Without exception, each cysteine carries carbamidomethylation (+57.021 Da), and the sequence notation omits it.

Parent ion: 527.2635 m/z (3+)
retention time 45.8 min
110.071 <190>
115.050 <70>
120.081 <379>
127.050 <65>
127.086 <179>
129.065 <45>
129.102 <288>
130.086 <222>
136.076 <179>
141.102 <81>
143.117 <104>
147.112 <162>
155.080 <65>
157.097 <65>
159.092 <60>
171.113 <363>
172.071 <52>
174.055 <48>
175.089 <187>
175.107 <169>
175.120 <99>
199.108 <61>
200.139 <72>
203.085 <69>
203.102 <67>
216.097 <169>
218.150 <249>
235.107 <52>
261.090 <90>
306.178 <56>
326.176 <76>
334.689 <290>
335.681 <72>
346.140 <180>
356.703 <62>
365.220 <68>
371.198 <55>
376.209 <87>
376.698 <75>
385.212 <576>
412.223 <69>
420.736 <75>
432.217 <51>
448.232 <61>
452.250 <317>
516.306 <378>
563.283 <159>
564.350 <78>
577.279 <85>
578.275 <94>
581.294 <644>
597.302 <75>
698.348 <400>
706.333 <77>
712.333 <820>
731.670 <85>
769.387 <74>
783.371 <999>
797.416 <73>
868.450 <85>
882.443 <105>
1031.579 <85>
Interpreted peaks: {"120.081": "F immonium", "127.086": "int PG-CO", "129.102": "y1-H2O", "130.086": "y1-NH3", "147.112": "y1", "155.080": "int PG", "171.113": "a2", "175.089": "int AM-CO", "199.108": "b2", "200.139": "y2-H2O", "203.085": "int AM", "218.150": "y2", "235.107": "int SF", "261.090": "int ME", "365.220": "y3", "452.250": "y4", "563.283": "y5-H2O", "581.294": "y5", "597.302": "int PGK[GG]EA", "698.348": "b6", "712.333": "y6", "783.371": "y7", "797.416": "b7", "868.450": "b8", "882.443": "y8"}
Likeliest peptide: TPGK[GG]EAVAMESFAK
Match confidence: 99%
Mods: a diglycine remnant of ubiquitin on K4
Chemical formula: C68H110N18O23S
Error: -1.6 ppm
Source protein: T-complex protein 1 subunit beta (Cct2, P80314)
Position in protein: 428-441
Species: Mus musculus
Measured neutral mass: 1578.769 Da
Residues the ladder does not order: T1-P2, G3-A6

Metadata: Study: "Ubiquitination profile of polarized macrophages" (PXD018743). The sample analysed here came from Mus musculus. Sample conditions: material: macrophages; treatment: interleukin-4; extract: K-ε-GG ubiquitin remnant peptide enrichment. Digestion protease: trypsin. For these measurements the instrument was Q Exactive and fragmentation was done by HCD.